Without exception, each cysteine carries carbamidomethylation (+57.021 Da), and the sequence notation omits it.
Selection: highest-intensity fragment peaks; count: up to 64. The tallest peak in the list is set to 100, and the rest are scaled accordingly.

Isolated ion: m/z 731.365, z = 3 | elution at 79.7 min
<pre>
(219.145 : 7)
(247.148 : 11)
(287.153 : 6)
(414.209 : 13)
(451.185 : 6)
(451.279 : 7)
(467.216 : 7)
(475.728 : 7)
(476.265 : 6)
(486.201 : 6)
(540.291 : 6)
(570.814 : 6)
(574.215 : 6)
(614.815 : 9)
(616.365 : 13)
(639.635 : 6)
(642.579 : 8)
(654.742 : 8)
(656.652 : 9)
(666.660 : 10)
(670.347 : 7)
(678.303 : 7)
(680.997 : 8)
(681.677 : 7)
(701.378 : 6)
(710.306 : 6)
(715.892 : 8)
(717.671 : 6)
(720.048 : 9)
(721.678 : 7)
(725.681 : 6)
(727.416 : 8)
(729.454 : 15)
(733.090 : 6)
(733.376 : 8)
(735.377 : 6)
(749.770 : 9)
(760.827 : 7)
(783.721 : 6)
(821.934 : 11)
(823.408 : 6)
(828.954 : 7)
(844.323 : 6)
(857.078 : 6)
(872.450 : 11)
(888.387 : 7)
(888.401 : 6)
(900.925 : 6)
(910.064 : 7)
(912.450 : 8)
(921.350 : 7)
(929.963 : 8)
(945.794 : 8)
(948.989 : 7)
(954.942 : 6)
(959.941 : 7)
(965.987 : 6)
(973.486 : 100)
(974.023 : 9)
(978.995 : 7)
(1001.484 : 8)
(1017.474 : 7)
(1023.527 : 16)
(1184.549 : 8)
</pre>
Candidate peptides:
1. FVSDTTIHDFNWLIEQVK [probable]
Chemical formula: C102H150N24O30
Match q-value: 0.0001
Organism: Homo sapiens
Marked peaks: 616.37 [y5] | 729.45 [y6] | 821.93 [y13²⁺] | 872.45 [y14²⁺] | 929.96 [y15²⁺] | 973.49 [y16²⁺] | 247.15 [b2] | 900.93 [b15-H2O²⁺] | 219.15 [a2]

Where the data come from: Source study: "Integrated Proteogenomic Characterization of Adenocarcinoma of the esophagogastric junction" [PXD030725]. The sample was obtained from Homo sapiens. Recorded for this sample: material: esophagogastric junction tissue. Enzymatic digestion was performed using trypsin. The spectra were recorded on autoflex.